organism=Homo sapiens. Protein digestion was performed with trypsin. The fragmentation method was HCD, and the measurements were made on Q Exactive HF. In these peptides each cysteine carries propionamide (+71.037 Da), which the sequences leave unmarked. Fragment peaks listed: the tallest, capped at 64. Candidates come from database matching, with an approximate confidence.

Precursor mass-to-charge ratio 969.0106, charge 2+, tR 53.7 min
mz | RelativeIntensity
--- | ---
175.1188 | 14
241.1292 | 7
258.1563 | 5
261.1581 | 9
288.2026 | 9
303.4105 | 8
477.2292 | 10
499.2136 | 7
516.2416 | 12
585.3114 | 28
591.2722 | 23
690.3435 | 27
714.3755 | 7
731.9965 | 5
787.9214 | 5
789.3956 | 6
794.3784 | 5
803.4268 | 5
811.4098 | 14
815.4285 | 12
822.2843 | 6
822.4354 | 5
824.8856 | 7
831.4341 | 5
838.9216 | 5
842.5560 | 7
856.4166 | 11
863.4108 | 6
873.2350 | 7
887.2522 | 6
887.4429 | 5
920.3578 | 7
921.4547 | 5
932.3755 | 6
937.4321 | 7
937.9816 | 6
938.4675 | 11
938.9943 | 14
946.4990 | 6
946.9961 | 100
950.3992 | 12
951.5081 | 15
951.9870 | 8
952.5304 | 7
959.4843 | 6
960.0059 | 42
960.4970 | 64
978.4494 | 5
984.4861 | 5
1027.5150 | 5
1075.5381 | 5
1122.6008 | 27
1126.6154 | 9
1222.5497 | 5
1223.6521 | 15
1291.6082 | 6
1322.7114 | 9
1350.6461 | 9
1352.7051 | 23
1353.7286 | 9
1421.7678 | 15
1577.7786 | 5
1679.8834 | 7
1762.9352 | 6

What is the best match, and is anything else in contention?
1) TREEVVTPTLPEHTATR (confident, 99%)

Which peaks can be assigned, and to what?
y1 +R (175.1188), y5 (585.3114), y7 +PE (811.4098), y10 +PTL (1122.6008), y12 +VT (1322.7114), y13 +V (1421.7678), y15 +EE (1679.8834), b2 +TR (258.1563), b4 +EE (516.2416), b6 +VV (714.3755), b7 +T (815.4285), b10 +PTL (1126.6154), b11 +P (1223.6521), b12 +E (1352.7051), b15^2 +HTA (831.4341), y7-17 (794.3784), b2-17 (241.1292), b4-17 (499.2136), b15-18^2 (822.4354), precursor-18^2 (960.0059), precursor-17^2 (960.4970)

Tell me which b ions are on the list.
b2, b4, b6, b7, b10, b11, b12 and b15.

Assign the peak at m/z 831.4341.
Ion: b15^2. m/z: 831.4341. Corresponds to the first 15 residues (TREEVVTPTLPEHTA), charge 2+.

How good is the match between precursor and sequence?
Calculated m/z 969.0080 implies an error of +2.7 ppm.

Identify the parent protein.
Isoform 3 of NTF2-related export protein 2 (NXT2, Q9NPJ8-3), residues 37 to 53.